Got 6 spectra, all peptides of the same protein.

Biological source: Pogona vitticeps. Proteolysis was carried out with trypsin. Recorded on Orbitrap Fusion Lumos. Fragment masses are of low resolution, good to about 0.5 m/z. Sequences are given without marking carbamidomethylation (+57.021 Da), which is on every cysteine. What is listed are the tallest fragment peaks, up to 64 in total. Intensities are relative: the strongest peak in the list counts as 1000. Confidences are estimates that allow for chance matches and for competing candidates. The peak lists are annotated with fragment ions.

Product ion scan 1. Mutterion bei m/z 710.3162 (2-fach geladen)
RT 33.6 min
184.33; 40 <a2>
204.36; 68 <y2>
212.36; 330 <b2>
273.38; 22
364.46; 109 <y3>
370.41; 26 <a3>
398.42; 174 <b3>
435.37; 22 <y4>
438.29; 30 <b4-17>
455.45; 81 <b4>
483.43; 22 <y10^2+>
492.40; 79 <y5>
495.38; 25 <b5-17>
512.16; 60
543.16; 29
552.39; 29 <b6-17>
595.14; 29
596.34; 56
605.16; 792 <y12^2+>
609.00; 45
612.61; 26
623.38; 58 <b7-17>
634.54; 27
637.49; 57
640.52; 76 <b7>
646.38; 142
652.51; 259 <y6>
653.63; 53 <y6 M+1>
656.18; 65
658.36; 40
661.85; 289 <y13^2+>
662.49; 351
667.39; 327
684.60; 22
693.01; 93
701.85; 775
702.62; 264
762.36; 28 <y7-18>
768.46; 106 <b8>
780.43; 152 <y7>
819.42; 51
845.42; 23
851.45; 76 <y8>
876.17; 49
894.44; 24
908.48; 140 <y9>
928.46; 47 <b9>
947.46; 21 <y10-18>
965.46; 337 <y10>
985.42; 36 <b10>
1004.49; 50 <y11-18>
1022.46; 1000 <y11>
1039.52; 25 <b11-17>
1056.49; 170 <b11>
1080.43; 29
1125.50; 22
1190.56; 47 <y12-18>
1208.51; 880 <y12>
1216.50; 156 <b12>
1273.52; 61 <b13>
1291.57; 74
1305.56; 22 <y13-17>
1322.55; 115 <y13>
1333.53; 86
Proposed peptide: PNWGGGAKCGACGK (0.99)

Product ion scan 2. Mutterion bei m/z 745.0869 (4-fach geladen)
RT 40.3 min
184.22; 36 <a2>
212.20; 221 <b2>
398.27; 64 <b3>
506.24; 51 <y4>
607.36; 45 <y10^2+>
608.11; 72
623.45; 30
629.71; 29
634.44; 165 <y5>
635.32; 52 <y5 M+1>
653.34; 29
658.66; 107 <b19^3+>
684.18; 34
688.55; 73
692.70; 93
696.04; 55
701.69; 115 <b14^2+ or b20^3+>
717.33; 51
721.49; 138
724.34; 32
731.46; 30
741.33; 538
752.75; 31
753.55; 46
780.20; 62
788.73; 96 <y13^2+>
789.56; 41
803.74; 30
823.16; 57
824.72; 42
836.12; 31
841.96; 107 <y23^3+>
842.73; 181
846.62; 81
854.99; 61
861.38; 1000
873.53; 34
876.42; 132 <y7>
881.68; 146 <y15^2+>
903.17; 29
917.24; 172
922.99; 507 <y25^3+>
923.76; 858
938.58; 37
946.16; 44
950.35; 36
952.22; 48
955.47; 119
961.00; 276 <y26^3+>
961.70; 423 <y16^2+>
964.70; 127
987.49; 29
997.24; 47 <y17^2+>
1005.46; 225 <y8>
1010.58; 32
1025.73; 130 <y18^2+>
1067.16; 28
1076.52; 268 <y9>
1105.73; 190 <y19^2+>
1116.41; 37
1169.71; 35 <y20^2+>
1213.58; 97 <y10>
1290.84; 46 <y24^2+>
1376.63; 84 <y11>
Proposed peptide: PNWGGGAKCGACGKTVYHAEEIQCNGR (0.99)

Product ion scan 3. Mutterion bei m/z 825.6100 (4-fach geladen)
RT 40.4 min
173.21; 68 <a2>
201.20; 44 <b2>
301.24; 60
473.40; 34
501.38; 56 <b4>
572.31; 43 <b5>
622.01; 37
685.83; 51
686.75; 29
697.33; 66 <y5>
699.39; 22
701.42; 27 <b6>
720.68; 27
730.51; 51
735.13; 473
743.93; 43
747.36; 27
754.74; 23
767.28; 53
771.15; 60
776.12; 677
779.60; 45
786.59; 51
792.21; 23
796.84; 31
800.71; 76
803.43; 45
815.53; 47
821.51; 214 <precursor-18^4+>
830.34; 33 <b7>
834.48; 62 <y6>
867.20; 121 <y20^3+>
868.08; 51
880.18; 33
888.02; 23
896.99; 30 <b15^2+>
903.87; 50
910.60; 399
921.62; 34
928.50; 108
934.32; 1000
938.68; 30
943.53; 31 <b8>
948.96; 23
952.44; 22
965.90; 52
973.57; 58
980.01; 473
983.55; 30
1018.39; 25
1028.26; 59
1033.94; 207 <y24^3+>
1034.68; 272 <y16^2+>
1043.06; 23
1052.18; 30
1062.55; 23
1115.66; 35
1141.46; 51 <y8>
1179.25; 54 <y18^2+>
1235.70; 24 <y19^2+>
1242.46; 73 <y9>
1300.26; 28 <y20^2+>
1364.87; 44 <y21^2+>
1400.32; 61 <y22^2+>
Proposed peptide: TVYHAEEIQCNGRSFHKTCFHCMACR (0.99)

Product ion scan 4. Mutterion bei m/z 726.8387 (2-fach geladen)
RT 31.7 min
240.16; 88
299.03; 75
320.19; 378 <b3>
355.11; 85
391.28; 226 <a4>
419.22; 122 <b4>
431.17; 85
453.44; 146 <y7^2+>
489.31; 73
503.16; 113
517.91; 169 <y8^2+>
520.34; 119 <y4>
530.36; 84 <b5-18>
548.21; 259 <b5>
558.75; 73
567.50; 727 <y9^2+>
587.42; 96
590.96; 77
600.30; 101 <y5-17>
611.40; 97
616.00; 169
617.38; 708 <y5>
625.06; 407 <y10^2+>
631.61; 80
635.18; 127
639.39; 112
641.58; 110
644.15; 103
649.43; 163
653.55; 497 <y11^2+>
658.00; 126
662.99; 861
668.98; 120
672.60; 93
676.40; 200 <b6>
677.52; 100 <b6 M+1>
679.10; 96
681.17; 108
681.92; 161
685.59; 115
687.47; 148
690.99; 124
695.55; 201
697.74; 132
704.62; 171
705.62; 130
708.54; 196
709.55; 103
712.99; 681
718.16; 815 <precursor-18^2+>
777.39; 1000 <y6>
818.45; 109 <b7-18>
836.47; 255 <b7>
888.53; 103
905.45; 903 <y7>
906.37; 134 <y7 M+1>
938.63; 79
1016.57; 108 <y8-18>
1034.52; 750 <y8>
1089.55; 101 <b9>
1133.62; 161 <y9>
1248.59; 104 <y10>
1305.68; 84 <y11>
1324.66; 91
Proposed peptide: FGDVEKCPRCGK (0.99)

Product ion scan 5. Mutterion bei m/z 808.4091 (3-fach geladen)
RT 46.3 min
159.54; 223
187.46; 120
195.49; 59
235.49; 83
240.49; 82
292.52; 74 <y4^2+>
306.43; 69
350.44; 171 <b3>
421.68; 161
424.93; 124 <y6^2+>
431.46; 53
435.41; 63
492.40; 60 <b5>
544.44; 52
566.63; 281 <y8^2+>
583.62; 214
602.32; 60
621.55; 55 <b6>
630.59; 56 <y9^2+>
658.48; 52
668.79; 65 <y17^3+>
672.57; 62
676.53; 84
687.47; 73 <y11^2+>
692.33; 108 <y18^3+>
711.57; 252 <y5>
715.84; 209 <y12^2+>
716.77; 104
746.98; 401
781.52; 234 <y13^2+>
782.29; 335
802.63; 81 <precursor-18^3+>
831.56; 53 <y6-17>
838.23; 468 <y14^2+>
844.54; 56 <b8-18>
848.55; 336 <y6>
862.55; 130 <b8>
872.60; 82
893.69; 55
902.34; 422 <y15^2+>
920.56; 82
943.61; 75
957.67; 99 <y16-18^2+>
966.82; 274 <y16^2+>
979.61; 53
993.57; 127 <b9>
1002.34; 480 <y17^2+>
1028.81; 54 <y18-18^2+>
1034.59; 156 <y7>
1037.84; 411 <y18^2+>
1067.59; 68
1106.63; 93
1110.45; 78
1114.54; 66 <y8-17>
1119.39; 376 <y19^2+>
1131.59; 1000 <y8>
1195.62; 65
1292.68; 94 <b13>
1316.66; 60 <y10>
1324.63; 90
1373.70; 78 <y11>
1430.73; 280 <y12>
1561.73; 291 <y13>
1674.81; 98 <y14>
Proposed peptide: SVYAAEKIMGGGKPWHKTCFR (0.99)

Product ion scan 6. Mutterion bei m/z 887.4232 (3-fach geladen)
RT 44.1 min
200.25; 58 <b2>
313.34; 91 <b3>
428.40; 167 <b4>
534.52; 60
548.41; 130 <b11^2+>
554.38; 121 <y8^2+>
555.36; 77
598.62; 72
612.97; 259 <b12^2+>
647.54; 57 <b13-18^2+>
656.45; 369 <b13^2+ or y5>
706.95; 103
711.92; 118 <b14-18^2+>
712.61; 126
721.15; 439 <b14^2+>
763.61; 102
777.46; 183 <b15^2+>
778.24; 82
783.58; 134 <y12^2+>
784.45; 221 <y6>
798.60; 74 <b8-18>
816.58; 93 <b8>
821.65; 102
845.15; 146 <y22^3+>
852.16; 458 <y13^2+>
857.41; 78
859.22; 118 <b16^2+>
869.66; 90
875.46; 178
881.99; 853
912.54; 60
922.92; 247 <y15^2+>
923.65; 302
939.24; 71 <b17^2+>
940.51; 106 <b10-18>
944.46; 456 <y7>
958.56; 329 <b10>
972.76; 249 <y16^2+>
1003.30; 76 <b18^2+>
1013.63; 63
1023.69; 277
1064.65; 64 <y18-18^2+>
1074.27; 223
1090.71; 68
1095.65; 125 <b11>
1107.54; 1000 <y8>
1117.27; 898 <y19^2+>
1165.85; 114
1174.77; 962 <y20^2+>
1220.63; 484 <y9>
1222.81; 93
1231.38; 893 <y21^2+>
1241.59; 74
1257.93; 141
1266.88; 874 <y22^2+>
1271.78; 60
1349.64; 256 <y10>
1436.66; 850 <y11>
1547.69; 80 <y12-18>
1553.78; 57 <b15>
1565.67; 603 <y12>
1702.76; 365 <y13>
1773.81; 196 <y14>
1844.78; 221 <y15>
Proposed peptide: KALDSTTVAAHESEIYCKTCYGR (0.99)

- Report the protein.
  Cysteine and glycine-rich protein 3 (CSRP3, A0A6J0SQ70).

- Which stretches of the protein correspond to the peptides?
  PNWGGGAKCGACGK (2-15), PNWGGGAKCGACGKTVYHAEEIQCNGR (2-28), TVYHAEEIQCNGRSFHKTCFHCMACR (16-41), KALDSTTVAAHESEIYCKTCYGR (42-64), FGDVEKCPRCGK (115-126), SVYAAEKIMGGGKPWHKTCFR (127-147).

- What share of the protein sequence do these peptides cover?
  The protein has 194 residues and they cover 96 of them (49%).